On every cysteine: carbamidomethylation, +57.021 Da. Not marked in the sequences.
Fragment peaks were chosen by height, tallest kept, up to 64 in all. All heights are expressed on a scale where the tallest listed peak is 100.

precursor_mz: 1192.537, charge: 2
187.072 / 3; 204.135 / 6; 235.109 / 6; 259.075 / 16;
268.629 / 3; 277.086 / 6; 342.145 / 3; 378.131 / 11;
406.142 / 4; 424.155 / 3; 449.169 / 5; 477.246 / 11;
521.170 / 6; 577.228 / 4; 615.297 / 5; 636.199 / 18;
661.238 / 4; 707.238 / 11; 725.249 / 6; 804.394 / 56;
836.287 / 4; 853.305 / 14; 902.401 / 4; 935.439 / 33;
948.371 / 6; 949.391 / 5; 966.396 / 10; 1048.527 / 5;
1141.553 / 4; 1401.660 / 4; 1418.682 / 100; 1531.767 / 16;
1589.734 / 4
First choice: EM[Oxidation]FDDAQIPSWIMPTECIGK, 99%
Modifications: oxidation on M2 | Formula: C104H158N24O34S3 | Intensity explained: 90% | Bond coverage: 10 of 19 | Species: Paracoccus denitrificans | Observed mass: 2383.059 Da | Stretches of unproven order: E1-M2, D4-A6, P9-W11, P14-E16, C17-I18, G19-K20
Fragment ions: 187.072 = int. DA, 204.135 = y2, 259.075 = b2-H2O, 277.086 = b2, 378.131 = int. FDD, 406.142 = b3-H2O, 424.155 = b3, 449.169 = int. FDDA, 477.246 = y4, 521.170 = b4-H2O, 615.297 = int. PSWIM, 636.199 = b5-H2O, 707.238 = b6-H2O, 725.249 = b6, 804.394 = y7, 836.287 = b7-NH3, 853.305 = b7, 935.439 = y8, 948.371 = b8-H2O, 966.396 = b8, 1048.527 = y9, 1401.660 = y12-NH3, 1418.682 = y12, 1531.767 = y13

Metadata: This one is from Paracoccus denitrificans PD1222. Recorded for this sample: strain: PD1222; material: cells; time: mid-exponential phase; extract: SDS lysate, tryptic peptides (SP3). Proteins were digested with trypsin. Recorded on Q Exactive.